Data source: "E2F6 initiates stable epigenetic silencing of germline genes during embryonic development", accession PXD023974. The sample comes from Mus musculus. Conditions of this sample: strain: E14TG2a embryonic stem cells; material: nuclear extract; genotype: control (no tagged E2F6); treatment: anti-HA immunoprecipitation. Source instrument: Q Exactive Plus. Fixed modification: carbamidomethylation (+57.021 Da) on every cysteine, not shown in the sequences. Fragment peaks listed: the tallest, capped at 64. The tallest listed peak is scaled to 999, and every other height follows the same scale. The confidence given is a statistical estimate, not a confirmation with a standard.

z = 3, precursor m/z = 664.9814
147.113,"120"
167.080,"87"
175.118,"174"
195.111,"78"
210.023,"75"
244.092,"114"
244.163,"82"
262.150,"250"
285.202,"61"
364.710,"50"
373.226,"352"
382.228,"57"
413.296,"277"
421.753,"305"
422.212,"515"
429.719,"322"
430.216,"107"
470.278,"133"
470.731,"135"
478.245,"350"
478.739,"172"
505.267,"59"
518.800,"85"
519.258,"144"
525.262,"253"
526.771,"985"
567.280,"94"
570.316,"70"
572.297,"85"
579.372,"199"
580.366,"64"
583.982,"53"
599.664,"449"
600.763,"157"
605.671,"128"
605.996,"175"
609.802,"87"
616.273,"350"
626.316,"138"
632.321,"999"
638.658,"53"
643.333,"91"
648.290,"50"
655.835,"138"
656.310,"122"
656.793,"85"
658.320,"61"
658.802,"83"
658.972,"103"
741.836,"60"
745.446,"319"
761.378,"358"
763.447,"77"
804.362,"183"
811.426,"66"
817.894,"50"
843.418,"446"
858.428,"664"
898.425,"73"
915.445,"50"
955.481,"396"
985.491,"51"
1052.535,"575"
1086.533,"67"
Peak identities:
- 175.118: y1
- 195.111: int(PP)
- 262.150: y2
- 285.202: b2
- 413.296: b3
- 422.212: b7-H3PO4^2
- 429.719: y8^2
- 430.216: y8^2 isotope
- 478.245: y9^2
- 478.739: y9^2 isotope
- 526.771: y10^2
- 579.372: b5-H3PO4
- 580.366: b5-H3PO4 isotope
- 609.802: y12-H3PO4^2
- 632.321: precursor-H3PO4^3
- 656.793: b11-NH3^2
- 658.802: y12^2
- 658.972: precursor-H2O^3
- 741.836: y14-H3PO4^2
- 761.378: y7
- 843.418: b7-H3PO4
- 858.428: y8
- 955.481: y9
- 1052.535: y10
What it could be:
#1 KRKPS(ph)PS(ph)PPPPTATESR (99%)
PTMs: phosphorylation on S5 and phosphorylation on S7 | Elemental formula: C79H135N25O31P2 | From protein: SWI/SNF complex subunit SMARCC1 (Smarcc1, P97496) | Location: 323-339 | Species: Mus musculus